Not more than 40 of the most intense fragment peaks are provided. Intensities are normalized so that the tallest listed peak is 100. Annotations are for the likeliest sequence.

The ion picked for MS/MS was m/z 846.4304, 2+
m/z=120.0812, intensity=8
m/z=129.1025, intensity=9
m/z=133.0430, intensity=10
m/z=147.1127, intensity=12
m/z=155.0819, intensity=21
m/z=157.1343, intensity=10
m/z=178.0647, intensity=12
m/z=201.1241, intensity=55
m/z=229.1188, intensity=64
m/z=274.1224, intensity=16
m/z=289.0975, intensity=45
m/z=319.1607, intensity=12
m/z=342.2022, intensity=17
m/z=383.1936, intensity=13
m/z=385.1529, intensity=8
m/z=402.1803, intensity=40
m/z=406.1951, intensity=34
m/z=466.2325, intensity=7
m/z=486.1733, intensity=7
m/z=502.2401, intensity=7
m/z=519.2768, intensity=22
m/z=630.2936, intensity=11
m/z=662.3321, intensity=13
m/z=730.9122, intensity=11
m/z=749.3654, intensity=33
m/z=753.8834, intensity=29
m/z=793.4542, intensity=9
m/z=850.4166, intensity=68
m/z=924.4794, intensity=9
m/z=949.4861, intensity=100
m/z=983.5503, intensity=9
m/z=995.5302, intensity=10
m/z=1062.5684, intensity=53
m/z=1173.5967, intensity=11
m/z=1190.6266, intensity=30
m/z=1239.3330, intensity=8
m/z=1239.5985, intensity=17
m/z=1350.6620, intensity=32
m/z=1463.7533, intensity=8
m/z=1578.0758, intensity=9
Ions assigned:
y1-H2O: 129.1025
imm(C(cam)): 133.0430
y1: 147.1127
a2: 201.1241
b2: 229.1188
int. IC[Carbamidomethyl]: 274.1224
int. C[Carbamidomethyl]Q: 289.0975
y3: 319.1607
b3: 342.2022
int. IC[Carbamidomethyl]Q: 402.1803
y4: 406.1951
b4: 502.2401
y5: 519.2768
b5: 630.2936
y6: 662.3321
y7: 749.3654
y8: 850.4166
y9: 949.4861
y10: 1062.5684
b10: 1173.5967
y11: 1190.6266
y12: 1350.6620
y13: 1463.7533
Best match: DIIC[Carbamidomethyl]QIVTSE[Methyl]ISGDK
How sure: 0.90
PTMs: carbamidomethylation on C4 and methylation on E10
Chemical formula: C71H122N18O27S
Intensity explained: 78%
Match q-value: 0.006
Organism: Gibberella zeae
Stretches of unproven order: D1-I2, G13-D14

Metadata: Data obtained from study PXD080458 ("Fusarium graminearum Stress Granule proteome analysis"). Sample species: Fusarium graminearum. The digest was prepared with trypsin. Instrument = Q Exactive.